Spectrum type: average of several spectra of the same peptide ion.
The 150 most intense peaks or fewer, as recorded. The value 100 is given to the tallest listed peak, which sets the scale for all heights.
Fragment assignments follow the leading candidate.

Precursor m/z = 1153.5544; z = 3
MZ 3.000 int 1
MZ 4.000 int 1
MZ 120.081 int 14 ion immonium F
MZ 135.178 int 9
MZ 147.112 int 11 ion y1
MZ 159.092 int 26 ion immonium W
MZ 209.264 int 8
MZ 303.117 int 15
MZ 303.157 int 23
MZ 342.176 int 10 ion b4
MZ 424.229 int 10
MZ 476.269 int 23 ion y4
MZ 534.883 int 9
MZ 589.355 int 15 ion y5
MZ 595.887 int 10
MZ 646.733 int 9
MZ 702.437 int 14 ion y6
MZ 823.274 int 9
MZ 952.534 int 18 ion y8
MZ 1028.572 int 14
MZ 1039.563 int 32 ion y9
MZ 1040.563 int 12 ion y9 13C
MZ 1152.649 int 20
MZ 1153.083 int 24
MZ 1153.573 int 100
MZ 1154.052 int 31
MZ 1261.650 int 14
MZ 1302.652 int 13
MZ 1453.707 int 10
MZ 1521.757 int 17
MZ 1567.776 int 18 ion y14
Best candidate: GGLNLSN[+0.9840]EELAQTFTEWNN[+0.9840]GELSSYLIDITK
Certainty: 75%
Other contenders: GGLNLSNEELAQTFTEWN[+0.9840]N[+0.9840]GELSSYLIDITK (confidence 5%)
The site of the modification is ambiguous.

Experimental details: Sample source (organism): Escherichia coli. Fragment ions were generated by HCD.